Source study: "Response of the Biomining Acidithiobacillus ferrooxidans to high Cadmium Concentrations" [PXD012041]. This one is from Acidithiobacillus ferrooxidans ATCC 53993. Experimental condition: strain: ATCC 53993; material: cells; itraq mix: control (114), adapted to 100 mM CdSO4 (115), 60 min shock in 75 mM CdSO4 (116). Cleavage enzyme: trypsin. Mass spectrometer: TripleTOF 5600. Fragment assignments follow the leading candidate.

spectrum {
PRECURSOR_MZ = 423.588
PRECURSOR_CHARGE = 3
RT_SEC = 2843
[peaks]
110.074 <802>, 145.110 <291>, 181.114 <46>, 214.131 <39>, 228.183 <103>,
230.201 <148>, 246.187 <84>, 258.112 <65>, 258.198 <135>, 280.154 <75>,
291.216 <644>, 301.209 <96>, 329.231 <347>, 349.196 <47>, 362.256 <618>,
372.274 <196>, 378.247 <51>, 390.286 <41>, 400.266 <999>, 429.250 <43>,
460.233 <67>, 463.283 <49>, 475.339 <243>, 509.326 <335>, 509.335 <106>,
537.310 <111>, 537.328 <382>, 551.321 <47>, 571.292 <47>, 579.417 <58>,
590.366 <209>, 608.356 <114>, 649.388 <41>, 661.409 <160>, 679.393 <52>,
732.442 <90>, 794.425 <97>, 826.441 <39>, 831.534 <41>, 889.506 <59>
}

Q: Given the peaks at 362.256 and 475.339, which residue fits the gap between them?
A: A difference of 113.083 is observed; it matches leucine or isoleucine (L/I), residue mass 113.084.

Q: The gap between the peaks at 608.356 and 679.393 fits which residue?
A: The two peaks differ by 71.037; this matches alanine (A), residue mass 71.037.

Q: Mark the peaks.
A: 291.216 is y1 +K[iTRAQ4plex] | 362.256 is y2 +A | 475.339 is y3 +L | 590.366 is y4 +D | 661.409 is y5 +A | 732.442 is y6 +A | 258.198 is b1 +[iTRAQ4plex]-I | 329.231 is b2 +A | 400.266 is b3 +A | 537.328 is b4 +H | 608.356 is b5 +A | 679.393 is b6 +A | 794.425 is b7 +D | 889.506 is b8-H2O | 230.201 is a1 | 372.274 is a3 | 509.335 is a4 | 258.112 is internal-AAD | 110.074 is immonium H | 145.110 is whole tag

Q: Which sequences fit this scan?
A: [iTRAQ4plex]-IAAHAADLAK[iTRAQ4plex] (99%)

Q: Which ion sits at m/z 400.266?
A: That's b3 at m/z 400.266, in other words the first 3 residues (IAA), charge 1+.

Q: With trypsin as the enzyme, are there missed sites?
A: Missed sites: 0.